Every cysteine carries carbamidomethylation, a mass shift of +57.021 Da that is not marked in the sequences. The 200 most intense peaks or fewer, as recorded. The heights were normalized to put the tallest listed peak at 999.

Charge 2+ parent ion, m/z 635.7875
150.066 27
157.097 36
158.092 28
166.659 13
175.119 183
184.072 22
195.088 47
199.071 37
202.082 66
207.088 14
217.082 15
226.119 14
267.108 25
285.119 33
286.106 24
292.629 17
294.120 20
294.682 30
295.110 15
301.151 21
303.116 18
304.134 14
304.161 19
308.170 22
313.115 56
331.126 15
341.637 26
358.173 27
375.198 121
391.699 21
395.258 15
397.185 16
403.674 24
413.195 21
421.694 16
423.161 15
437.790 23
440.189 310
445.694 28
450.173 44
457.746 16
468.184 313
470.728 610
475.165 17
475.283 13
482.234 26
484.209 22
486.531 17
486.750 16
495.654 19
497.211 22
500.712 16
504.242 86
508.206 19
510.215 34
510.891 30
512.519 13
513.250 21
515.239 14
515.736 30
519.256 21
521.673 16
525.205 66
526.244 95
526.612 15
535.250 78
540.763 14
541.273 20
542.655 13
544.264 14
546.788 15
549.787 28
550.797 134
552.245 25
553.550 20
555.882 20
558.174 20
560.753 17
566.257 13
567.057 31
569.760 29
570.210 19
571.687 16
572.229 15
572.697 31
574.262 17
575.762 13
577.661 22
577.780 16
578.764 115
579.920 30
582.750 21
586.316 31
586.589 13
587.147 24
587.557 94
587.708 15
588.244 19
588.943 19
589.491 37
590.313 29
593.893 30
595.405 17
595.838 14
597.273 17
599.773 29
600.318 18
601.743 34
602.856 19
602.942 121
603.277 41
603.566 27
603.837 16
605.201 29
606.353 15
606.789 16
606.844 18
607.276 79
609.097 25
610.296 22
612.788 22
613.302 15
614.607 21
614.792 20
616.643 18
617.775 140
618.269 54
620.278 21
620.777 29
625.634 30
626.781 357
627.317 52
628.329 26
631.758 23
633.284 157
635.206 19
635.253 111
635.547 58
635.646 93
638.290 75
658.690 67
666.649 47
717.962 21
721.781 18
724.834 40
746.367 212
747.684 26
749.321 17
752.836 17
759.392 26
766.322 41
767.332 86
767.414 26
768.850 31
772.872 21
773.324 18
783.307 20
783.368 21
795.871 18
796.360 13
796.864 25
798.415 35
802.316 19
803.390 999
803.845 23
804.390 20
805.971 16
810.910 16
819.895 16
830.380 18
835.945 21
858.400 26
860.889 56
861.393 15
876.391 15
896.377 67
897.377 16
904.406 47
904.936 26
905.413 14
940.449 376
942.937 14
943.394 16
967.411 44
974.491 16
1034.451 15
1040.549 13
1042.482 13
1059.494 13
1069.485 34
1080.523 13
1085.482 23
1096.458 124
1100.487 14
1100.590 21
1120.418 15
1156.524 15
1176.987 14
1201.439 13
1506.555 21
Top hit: GGSEHGLEEAER (99%)
Precursor mass error: +1.5 ppm | Bond coverage: 11 of 11 | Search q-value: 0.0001 | From protein: CCT-beta (TGME49_243710, A0A125YLE3) | Position in protein: 380-391 | Order not shown by the fragments: none
Annotation: y1-NH3 158.092, y1 175.119, b3-H2O 184.072, int. HG 195.088, int. SE-H2O 199.071, b3 202.082, int. SE 217.082, int. EH 267.108, y2 304.161, int. HGL 308.170, b4-H2O 313.115, b4 331.126, y3-NH3 358.173, y3 375.198, a5 440.189, b5-H2O 450.173, b5 468.184, y8++ 470.728, b10++ 484.209, a6 497.211, y4 504.242, b6 525.205, y9-H2O++ 526.244, y9++ 535.250, y10-H2O++ 569.760, y10++ 578.764, y11++ 607.276, a7 610.296, b7-H2O 620.278, parent-H2O++ 626.781, y5 633.284, b7 638.290, y6 746.367, b8-H2O 749.321, b8 767.332, y7 803.390, y7 M+1 804.390, b9 896.377, b9 M+1 897.377, y8 940.449, b10 967.411, y9 1069.485, b11 1096.458, y10 1156.524

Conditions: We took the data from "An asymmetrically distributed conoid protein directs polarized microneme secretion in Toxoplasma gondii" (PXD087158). This sample is of Toxoplasma gondii ME49 origin. Conditions of this sample: extract: streptavidin enrichment of biotinylated proteins, in-gel tryptic digest. Proteins were proteolysed with trypsin.